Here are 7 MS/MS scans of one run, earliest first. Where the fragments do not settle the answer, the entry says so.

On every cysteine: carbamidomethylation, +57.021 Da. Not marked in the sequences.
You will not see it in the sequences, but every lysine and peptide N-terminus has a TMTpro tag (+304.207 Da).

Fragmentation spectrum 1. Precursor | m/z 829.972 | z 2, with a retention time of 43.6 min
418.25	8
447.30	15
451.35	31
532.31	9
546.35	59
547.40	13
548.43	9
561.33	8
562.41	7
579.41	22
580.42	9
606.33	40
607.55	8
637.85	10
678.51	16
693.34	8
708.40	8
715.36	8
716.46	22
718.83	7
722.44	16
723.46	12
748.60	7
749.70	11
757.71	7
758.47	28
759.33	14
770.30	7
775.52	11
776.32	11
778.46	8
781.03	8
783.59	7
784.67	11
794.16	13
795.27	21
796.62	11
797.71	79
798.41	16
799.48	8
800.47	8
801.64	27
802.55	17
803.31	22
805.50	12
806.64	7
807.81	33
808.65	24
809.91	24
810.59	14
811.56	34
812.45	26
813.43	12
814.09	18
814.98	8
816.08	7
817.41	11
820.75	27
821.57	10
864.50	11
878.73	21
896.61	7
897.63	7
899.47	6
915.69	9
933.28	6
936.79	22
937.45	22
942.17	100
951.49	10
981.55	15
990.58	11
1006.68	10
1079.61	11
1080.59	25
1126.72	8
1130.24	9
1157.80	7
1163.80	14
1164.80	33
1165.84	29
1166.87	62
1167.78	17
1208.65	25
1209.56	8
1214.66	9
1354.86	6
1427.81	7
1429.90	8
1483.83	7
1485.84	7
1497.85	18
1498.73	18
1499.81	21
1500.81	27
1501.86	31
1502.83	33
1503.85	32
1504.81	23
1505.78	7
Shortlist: {"STSQSWVQK": "90%"}
Molecular formula: C61[13C]14H121N15[15N]4O22; Matched intensity: 17%; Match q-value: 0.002; Order not shown by the fragments: S1-T2
Peak identities: 1166.87 (y7) | 451.35 (y1) | 1208.65 (b8) | 1080.59 (b7) | 579.41 (y2) | 795.27 (b5) | 1167.78 (y7 iso1) | 678.51 (y3) | 981.55 (b6) | 864.50 (y4) | 1079.61 (y6) | 951.49 (y5) | 778.46 (b5-NH3) | 561.33 (y2-H2O) | 708.40 (b4) | 1209.56 (b8 iso1)

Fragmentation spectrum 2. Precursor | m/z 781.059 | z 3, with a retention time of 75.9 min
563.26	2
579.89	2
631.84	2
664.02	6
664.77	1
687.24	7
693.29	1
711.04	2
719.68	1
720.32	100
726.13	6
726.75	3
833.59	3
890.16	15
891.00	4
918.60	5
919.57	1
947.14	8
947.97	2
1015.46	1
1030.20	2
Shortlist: {"THTCPPCPAPELLGGPSVF": "90%"}
Molecular formula: C98[13C]7H162N24[15N]2O30S2; Matched intensity: 22%; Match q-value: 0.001; Order not shown by the fragments: T1-C7, P8-A9, P10-L12, P16-F19
Peak identities: 890.16 (b13++) | 947.14 (b15++) | 664.02 (b9++) | 833.59 (b12++) | 563.26 (y6) | 1030.20 (b17-H2O++) | 579.89 (b7++) | 1015.46 (y10)

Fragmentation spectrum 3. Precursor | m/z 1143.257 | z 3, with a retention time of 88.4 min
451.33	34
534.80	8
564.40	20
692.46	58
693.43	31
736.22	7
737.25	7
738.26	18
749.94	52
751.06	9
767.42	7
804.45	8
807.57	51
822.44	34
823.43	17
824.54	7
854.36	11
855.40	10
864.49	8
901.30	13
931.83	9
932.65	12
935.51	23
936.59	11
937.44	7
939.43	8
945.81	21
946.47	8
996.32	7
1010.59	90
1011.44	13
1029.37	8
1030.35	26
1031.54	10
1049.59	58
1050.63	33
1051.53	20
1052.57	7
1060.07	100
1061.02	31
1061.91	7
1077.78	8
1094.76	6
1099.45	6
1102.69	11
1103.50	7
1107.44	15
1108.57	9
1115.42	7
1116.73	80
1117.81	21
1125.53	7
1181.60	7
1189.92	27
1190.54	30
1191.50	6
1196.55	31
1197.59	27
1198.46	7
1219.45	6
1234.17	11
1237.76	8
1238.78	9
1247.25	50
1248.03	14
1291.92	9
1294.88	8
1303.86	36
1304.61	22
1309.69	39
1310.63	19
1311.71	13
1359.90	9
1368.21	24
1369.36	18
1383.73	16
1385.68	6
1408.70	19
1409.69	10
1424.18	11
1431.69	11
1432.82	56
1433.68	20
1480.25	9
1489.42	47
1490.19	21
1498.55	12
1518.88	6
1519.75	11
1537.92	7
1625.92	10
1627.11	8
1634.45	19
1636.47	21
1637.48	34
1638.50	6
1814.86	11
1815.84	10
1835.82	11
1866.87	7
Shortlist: {"SKDEEADN[+0.9840]DNYEVLFNLEELK": "95%"}
Molecular formula: C132[13C]21H238N28[15N]6O53; Matched intensity: 61%; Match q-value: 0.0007; Order not shown by the fragments: E5-D7
Peak identities: 1060.07 (b13++) | 1010.59 (b12++) | 1116.73 (b14++) | 1049.59 (y6) | 692.46 (b7++) | 1432.82 (b19++) | 749.94 (b8++) | 807.57 (b9++) | 1247.25 (b16++) | 1489.42 (b20++) | 1309.69 (y8) | 1303.86 (b17++) | 822.44 (y4) | 451.33 (y1) | 1050.63 (y6 iso1) | 1196.55 (y7) | 693.43 (y3) | 1190.54 (b15++) | 1368.21 (b18++) | 935.51 (y5) | 945.81 (b11++) | 564.40 (y2) | 1408.70 (y9) | 1310.63 (y8 iso1) | 823.43 (y4 iso1) | 1383.73 (b7) | 1498.55 (b8) | 1814.86 (y12) | 936.59 (y5 iso1) | 1815.84 (y12 iso1) | 1409.69 (y9 iso1) | 1480.25 (b20-H2O++) | 939.43 (b3) | 534.80 (b4++) | 804.45 (y4-H2O) | 864.49 (b10++) | 824.54 (b2) | 1537.92 (y10) | 1518.88 (y20++)

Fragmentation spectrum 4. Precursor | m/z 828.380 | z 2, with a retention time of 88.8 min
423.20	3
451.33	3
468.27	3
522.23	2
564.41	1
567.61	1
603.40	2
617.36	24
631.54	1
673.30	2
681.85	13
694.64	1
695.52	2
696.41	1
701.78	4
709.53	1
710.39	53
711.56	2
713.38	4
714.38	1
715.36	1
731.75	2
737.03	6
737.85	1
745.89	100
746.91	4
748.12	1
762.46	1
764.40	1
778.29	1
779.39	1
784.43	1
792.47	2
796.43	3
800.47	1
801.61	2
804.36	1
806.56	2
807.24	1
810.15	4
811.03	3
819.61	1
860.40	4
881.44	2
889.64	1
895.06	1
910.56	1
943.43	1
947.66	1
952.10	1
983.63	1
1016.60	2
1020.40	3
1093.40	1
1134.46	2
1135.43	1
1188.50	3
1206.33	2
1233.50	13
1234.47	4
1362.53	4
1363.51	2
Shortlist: {"YGGMFCNVEGAF": "90%"}
Molecular formula: C68[13C]7H107N15[15N]2O21S2; Matched intensity: 17%; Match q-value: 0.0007; Order not shown by the fragments: G2-M4, G10-F12
Peak identities: 1233.50 (b8) | 1362.53 (b9) | 713.38 (b4) | 1234.47 (b8 iso1) | 860.40 (b5) | 1020.40 (b6) | 1188.50 (y11) | 468.27 (b1) | 423.20 (y4) | 796.43 (y7) | 1134.46 (b7) | 695.52 (b4-H2O) | 1363.51 (b9 iso1) | 1135.43 (b7 iso1) | 696.41 (b4-H2O iso1) | 714.38 (b4 iso1)

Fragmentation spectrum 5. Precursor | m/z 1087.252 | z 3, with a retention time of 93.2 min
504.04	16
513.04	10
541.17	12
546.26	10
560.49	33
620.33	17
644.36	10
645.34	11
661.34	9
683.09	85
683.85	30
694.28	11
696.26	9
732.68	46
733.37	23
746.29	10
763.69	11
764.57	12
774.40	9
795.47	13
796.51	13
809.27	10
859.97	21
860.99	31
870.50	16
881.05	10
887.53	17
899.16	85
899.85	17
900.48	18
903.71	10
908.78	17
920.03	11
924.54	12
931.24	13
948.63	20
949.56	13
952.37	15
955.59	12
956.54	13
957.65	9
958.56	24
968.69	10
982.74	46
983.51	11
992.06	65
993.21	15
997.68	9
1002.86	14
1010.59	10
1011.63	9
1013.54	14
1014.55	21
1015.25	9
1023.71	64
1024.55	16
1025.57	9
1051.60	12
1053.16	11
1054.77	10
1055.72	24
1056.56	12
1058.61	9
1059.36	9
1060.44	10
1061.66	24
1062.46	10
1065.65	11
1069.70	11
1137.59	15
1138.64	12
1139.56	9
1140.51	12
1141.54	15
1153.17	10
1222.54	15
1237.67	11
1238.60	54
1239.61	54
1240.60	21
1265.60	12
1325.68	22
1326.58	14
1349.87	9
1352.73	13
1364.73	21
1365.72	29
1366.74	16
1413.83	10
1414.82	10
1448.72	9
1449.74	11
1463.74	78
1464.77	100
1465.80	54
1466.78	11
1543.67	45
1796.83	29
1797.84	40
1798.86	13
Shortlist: {"DLYVQTLQVVPAESSSPQGPLTVLQ[+0.9840]ER": "85%"}
Molecular formula: C138[13C]7H236N34[15N]2O48; Matched intensity: 29%; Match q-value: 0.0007; Order not shown by the fragments: D1-Y3, Q5-L7, P11-E13, P20-L21, L24-E26
Peak identities: 899.16 (y17++) | 1463.74 (b10) | 1238.60 (y11) | 1543.67 (b26++) | 1797.84 (y17 iso1) | 1796.83 (y17) | 1325.68 (y12) | 1364.73 (b9) | 948.63 (y18++) | 1137.59 (b7) | 1141.54 (y10) | 1326.58 (y12 iso1) | 1013.54 (y9) | 956.54 (y8) | 795.47 (b4) | 1138.64 (b7 iso1) | 924.54 (b14++) | 1265.60 (b8) | 645.34 (y5) | 1237.67 (a8) | 546.26 (y4) | 746.29 (y6) | 881.05 (b13++) | 696.26 (b3) | 957.65 (y8 iso1)

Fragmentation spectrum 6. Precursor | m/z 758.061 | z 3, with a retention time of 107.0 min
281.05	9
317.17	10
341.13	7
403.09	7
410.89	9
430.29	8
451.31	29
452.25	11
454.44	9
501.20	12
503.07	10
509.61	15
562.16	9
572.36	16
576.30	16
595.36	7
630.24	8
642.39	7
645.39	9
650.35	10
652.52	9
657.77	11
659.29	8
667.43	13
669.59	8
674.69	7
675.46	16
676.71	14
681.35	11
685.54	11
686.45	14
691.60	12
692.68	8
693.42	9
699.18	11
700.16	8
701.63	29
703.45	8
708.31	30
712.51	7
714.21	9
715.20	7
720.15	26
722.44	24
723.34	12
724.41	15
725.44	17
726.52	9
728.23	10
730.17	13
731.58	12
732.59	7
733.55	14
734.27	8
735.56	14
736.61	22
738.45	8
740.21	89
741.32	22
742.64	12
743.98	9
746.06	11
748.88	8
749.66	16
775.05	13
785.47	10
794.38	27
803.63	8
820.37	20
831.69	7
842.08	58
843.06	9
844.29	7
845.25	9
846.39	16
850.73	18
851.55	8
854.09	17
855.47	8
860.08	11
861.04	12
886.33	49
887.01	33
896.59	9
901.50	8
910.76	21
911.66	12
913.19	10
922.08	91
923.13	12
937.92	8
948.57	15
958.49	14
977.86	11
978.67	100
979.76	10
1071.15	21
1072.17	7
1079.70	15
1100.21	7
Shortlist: {"MTLVASEDYGDTLAAIQGL": "90%"}
Molecular formula: C93[13C]7H163N21[15N]2O34S; Matched intensity: 30%; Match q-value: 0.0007; Order not shown by the fragments: M1-L3, V4-A5, S6-Y9, Q17-G18
Peak identities: 978.67 (b16++) | 922.08 (b15++) | 842.08 (b13-H2O++) | 886.33 (b14++) | 794.38 (b12++) | 1071.15 (b18++) | 820.37 (b5) | 572.36 (y6) | 686.45 (b10++) | 958.49 (y10) | 501.20 (y5) | 685.54 (y7) | 650.35 (b3) | 317.17 (y3) | 743.98 (b11++) | 430.29 (y4) | 901.50 (y9)

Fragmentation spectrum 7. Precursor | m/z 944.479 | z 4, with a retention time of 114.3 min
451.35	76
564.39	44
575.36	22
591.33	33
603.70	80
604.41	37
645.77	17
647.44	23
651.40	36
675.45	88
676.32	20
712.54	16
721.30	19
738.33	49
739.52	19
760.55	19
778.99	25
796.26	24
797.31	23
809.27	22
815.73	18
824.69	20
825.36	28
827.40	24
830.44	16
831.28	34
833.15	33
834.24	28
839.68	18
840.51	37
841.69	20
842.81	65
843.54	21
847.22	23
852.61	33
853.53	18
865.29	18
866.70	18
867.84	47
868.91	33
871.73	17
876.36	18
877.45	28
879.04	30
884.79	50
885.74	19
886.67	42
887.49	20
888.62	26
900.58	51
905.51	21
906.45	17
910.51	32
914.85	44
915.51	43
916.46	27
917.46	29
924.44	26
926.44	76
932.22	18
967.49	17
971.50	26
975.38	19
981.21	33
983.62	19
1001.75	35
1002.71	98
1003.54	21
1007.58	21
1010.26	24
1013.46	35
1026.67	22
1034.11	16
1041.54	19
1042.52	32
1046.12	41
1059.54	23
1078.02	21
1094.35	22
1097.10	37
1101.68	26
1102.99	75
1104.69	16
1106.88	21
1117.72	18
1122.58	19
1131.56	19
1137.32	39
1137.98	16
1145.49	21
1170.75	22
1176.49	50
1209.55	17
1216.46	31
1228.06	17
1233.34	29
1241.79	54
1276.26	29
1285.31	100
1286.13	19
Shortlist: {"EQLPPMSEDFLLDALSEDFSGPQN[+0.9840]ASSLK": "80%", "EQLPPMSEDFLLDALSEDFSGPQ[+0.9840]NASSLK": "10%"}
The doubt is over which residue is modified.
Peak identities (top candidate): 1285.31 (b20++) | 1002.71 (b15++) | 675.45 (b3) | 451.35 (y1) | 1241.79 (b19++) | 738.33 (y4) | 564.39 (y2) | 886.67 (y14++) | 1046.12 (b16++) | 651.40 (y3) | 924.44 (y6) | 647.44 (a3 or y10++) | 1059.54 (a7) | 676.32 (b3 iso1) | 739.52 (y4 iso1)

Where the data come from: This one is from Homo sapiens. The study tested whether extending the post-mortem interval from 12 to 18 hours changes transcript and protein abundance in human donor retinas. Paired eyes from 7 donors were used: the right eye retina was preserved at 12 hours and the left eye at 18 hours. Proteins were measured by TMTpro 16-plex quantitative proteomics, with all samples in one multiplex split into high-pH fractions. Retina punches were lysed in SDS/TEAB by bead beating and sonication, then S-Trap trypsin digested and TMTpro 16-plex labelled. The mixture was split into 20 online high-pH fractions, then run on low-pH 140-min RP LC on an Orbitrap Eclipse with SPS-MS3. Digestion protease: trypsin. Instrument: Orbitrap Eclipse; fragmentation: CID. Expect fragment mass errors of up to 0.5 m/z.